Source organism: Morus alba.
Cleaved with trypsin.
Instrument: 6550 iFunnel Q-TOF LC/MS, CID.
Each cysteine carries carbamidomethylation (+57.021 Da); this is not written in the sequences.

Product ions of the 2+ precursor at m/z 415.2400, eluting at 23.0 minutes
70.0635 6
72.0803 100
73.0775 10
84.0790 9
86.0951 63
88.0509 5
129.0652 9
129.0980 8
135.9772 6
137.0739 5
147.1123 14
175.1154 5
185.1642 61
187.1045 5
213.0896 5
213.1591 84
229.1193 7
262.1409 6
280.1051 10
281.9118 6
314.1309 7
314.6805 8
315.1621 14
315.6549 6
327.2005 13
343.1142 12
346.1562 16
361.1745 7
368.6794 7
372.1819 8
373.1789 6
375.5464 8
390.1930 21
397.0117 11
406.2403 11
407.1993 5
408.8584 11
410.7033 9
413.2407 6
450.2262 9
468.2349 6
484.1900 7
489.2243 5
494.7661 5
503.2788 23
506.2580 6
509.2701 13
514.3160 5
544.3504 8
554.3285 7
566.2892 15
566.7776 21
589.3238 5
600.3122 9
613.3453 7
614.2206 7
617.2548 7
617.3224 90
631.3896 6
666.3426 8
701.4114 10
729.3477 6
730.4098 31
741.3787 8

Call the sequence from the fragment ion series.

Taking the precursor at m/z 415.2400 with its charge of 2+, we get a neutral mass of 828.465 Da.

y ladder, starting at 19.018 for water plus a proton, read from the C-terminus:
y1 147.1123: +128.0945 = K
y2 262.1409: +115.0286 = D
y3 390.1930: +128.0521 = Q
y4 503.2788: +113.0858 = L/I
y5 617.3224: +114.0436 = N
y6 730.4098: +113.0874 = L/I
Delta mass, final y ion to intact peptide (MH+): 99.06 = V

For the b series, read from the N-terminus and start from a proton (1.007):
b2 213.1591: +212.1518 = possibly L/I + V
b3 327.2005: +114.0414 = N

Calculated mass 828.471 Da; matched peptide VLNLQDK. The masses do not tell L from I, so that choice is not read from the ladders.

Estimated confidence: strong
Labelled peaks: immonium V = 72.0803; immonium K-NH3 = 84.0790; immonium L/I = 86.0951; y(1) = 147.1123; a(2) = 185.1642; b(2) = 213.1591; y(2) = 262.1409; b(3) = 327.2005; y(3)-H2O = 372.1819; y(3) = 390.1930; precursor-H2O(2+) = 406.2403; y(4) = 503.2788; y(5) = 617.3224; b(6)-NH3 = 666.3426; y(6) = 730.4098